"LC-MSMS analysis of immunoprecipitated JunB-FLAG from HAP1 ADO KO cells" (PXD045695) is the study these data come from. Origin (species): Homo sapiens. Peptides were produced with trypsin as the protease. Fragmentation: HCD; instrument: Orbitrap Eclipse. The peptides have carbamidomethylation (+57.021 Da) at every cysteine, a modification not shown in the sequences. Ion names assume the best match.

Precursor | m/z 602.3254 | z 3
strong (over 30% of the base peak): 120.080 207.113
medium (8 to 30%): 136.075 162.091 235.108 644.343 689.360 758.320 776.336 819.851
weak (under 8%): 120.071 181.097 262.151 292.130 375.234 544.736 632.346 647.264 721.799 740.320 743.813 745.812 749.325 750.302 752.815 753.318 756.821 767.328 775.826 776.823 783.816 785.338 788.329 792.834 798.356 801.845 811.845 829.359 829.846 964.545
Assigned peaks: 262.151: y2, 689.360: y7, 644.343: y12^2, 292.130: b2, 136.075: imm(Y)
Call: YQLLPKMEIGPVSSSR (prob. 90%)
PTMs: none; Molecular formula: C80H133N21O24S; Theoretical neutral mass: 1803.9553 Da; Precursor mass error: -0.5 ppm; Intensity explained: 11%; Cleavages seen: 4 of 15; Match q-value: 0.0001; Taxon: Homo sapiens; Order not shown by the fragments: Y1-Q2, P5-I9, G10-S14, S15-R16